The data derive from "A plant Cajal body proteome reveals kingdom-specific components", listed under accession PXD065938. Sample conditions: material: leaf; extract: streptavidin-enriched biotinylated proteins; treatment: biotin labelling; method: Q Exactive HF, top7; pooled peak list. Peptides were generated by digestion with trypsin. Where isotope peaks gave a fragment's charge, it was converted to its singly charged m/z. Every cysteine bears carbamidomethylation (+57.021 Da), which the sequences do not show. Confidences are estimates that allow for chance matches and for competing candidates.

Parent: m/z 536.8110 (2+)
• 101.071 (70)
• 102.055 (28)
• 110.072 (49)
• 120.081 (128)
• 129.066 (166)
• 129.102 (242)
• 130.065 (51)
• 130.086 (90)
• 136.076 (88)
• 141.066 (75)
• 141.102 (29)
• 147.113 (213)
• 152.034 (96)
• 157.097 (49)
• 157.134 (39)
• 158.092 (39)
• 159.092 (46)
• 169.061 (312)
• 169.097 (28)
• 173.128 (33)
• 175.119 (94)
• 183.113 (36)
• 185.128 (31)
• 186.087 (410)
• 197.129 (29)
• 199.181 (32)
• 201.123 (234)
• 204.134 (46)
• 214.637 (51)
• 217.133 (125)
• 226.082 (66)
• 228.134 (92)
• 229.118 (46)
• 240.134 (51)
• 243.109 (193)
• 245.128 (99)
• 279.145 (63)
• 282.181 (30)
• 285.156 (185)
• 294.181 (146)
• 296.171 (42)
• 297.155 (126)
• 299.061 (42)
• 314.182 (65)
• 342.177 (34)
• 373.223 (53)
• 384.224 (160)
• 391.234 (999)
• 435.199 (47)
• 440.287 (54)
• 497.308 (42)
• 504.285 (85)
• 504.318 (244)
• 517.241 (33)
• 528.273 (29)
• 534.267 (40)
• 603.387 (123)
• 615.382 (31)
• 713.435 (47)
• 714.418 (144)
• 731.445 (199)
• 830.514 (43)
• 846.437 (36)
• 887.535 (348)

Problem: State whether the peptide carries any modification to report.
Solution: No, nothing to report.

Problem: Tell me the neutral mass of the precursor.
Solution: 1071.607 Da. Working: subtract the proton mass 1.00728 from the m/z, then multiply by 2.

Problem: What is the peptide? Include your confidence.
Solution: GQGVQVLPFK
Match probability: 99%

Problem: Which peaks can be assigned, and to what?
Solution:
ion	m/z
immonium Q	101.071
immonium F	120.081
y1-H2O+	129.102
y1-NH3+	130.086
y1+	147.113
internal-GV	157.097
a2+	158.092
b2-NH3+	169.061
b2+	186.087
internal-PF-CO	217.133
b3-NH3+	226.082
internal-VQ	228.134
b3+	243.109
internal-PF	245.128
internal-QGV	285.156
y2+	294.181
a4+	314.182
b4+	342.177
y3-H2O+	373.223
internal-GVQV	384.224
y3+	391.234
internal-VQVL	440.287
y4+	504.318
y5+	603.387
y6-NH3+	714.418
y6+	731.445
y7+	830.514
y8+	887.535

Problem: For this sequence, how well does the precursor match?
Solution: The error is -0.2 ppm relative to the theoretical m/z of 536.8111.

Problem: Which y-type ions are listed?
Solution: y1, y2, y3, y4, y5, y6, y7 and y8.

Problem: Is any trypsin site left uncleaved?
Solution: No, none.